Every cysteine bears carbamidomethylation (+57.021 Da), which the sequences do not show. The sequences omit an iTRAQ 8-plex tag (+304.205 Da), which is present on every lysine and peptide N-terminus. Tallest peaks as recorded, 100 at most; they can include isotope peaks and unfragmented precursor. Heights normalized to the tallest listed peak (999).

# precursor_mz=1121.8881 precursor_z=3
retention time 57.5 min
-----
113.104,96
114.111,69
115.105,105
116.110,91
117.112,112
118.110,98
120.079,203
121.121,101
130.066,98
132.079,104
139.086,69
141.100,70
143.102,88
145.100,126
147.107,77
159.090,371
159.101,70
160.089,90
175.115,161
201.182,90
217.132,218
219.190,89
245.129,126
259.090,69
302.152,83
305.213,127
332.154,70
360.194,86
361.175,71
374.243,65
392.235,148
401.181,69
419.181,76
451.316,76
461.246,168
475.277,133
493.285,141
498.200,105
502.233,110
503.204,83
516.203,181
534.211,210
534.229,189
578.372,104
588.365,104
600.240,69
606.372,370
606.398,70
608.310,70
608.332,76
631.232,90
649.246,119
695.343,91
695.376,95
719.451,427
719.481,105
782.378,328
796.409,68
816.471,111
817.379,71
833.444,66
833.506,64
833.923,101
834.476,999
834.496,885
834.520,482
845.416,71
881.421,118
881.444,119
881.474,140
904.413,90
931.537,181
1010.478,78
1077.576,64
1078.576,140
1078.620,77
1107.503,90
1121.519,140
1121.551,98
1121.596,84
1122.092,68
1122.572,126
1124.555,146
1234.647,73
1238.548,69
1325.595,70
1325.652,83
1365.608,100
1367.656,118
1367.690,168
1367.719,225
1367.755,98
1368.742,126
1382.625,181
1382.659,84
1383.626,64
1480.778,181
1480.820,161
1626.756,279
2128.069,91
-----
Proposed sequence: STLLDPFSSDIWAPFGSNNEVSSFTNAR (very high, 99%)
Modifications: only the fixed ones; Formula: C143[13C]7H223N38[15N]O49; Precursor error: +1.9 ppm; Share of listed intensity explained: 45%; Backbone bonds with an ion: 21 of 27; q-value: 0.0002; Taxon: Arachis hypogaea; Order not shown by the fragments: S1-T2, S8-D10, W12-A13, P14-F15, N26-A27
Peak labels:
113.104 reporter
114.111 reporter
115.105 reporter
116.110 reporter
117.112 reporter
118.110 reporter
121.121 reporter
159.090 W immonium
175.115 y1+
305.213 tag ion
360.194 y3+
461.246 y4+
475.277 b2-H2O+
493.285 b2+
578.372 a3+
588.365 b3-H2O+
606.372 b3+
608.310 y5+
695.343 y6+
719.451 b4+
782.378 y7+
816.471 b5-H2O+
834.496 b5+
881.444 y8+
931.537 b6+
1010.478 y9+
1078.620 b7+
1107.503 y10-NH3+
1124.555 y10+
1234.647 b9-H2O+
1238.548 y11+
1325.595 y12+
1365.608 y13-NH3+
1367.690 b10+
1382.625 y13+
1383.626 y13+ isotope
1480.778 b11+
1626.756 y15+

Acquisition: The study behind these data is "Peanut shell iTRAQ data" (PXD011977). Derived from Arachis hypogaea. Conditions of this sample: run type: fraction series; material: shell; extract: high-pH reversed-phase peptide fraction; itraq channels: mixed treatment conditions. The proteins underwent trypsin digestion. Instrument for these spectra: TripleTOF 5600.